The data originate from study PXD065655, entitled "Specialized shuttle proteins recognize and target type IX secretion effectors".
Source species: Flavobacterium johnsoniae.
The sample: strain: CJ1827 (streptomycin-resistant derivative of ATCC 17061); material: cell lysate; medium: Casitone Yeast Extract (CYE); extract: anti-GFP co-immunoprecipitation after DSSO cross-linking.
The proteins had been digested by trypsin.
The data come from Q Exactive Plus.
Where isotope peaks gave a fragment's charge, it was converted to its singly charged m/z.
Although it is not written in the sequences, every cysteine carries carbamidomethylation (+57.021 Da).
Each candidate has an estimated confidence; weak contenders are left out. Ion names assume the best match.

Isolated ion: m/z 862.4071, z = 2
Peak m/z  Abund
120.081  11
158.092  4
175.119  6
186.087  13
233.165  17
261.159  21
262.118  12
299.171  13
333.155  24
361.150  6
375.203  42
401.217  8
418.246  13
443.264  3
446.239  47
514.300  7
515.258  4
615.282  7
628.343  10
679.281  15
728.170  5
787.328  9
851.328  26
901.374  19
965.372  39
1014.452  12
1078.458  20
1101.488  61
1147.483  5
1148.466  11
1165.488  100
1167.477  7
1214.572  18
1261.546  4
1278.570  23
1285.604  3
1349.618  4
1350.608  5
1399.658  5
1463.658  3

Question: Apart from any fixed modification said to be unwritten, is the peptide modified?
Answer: Reportable modification: yes; oxidation on M12.

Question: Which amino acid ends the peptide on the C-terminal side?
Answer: Residue: arginine (R).

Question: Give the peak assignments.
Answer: 120.081 is imm. F; 158.092 is y1-NH3; 175.119 is y1; 186.087 is internal-NA; 233.165 is a2; 261.159 is b2; 262.118 is internal-FN; 299.171 is internal-NAI; 333.155 is internal-FNA; 375.203 is b3; 418.246 is a4; 446.239 is b4; 615.282 is y5-CH4SO; 628.343 is b6-H2O; 679.281 is y5; 787.328 is y7-CH4SO; 851.328 is y7; 901.374 is y8-CH4SO; 965.372 is y8; 1014.452 is y9-CH4SO; 1078.458 is y9; 1101.488 is y10-CH4SO; 1147.483 is y10-H2O; 1148.466 is y10-NH3; 1165.488 is y10; 1214.572 is y11-CH4SO; 1261.546 is y11-NH3; 1278.570 is y11; 1285.604 is y12-CH4SO; 1349.618 is y12; 1399.658 is y13-CH4SO; 1463.658 is y13

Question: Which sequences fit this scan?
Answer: IFNAISLNGDNM[Oxidation]NER (0.99)

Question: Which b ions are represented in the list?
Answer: b2, b3 and b4.

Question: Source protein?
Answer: Conserved repeat domain protein (Fjoh_3952, A5FCV7), residues 3095 to 3109.

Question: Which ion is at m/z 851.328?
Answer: m/z 851.328 is identified as y7, representing the last 7 residues (GDNMNER), charge 1+.